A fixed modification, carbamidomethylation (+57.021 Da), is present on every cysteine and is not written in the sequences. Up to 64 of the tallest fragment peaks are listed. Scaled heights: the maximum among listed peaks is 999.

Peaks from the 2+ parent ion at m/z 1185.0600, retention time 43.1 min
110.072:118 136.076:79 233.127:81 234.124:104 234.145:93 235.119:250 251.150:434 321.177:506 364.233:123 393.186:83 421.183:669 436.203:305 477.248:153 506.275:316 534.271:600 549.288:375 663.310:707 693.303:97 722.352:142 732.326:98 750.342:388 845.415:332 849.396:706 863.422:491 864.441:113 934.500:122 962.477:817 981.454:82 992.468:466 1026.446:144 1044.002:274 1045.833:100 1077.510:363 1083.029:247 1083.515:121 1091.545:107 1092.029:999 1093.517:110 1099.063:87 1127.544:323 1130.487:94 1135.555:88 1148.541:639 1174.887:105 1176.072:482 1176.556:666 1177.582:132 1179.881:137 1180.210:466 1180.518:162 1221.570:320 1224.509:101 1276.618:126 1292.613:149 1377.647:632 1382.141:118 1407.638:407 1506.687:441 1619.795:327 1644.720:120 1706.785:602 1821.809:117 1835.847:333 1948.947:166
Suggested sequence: DAPHLESLETQADLGQDLDSSK
Conf.: firm, 99%
Could also be: none found
Mods: none
Formula: C98H157N27O41
Calculated monoisotopic mass: 2368.1030 Da
Error: +1.0 ppm
Intensity explained: 76%
Backbone bonds with an ion: 17 of 21
Source protein: Proteoglycan 3 (PRG3, Q9Y2Y8)
Residues: 23-44
Species: Homo sapiens
Order taken from the database: P3-H4, G15-D17, S21-K22
Annotated peaks: 1092.03 is y20 2+, 962.48 is y9, 663.31 is b6, 849.40 is y8, 421.18 is b4, 1176.56 is p-NH3 2+, 1148.54 is y11, 1377.65 is y13, 534.27 is b5, 321.18 is y3, 863.42 is b8, 992.47 is b9, 1506.69 is y14, 251.15 is internal-HL, 1407.64 is b13, 750.34 is b7, 549.29 is y5, 1077.51 is y10, 1835.85 is y17, 845.42 is b8-H2O, 1619.80 is y15, 1127.54 is y21 2+, 1221.57 is b11, 506.28 is a5, 436.20 is y4, 235.12 is internal-PH, 1083.03 is y20-H2O 2+, 1948.95 is y18, 477.25 is internal-PHLE, 1292.61 is b12, 1083.52 is y20-NH3 2+, 110.07 is immonium H, 1093.52 is b10, 732.33 is b7-H2O, 234.15 is y2, 393.19 is a4

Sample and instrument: Source species: Homo sapiens. Peptide fragmentation: HCD.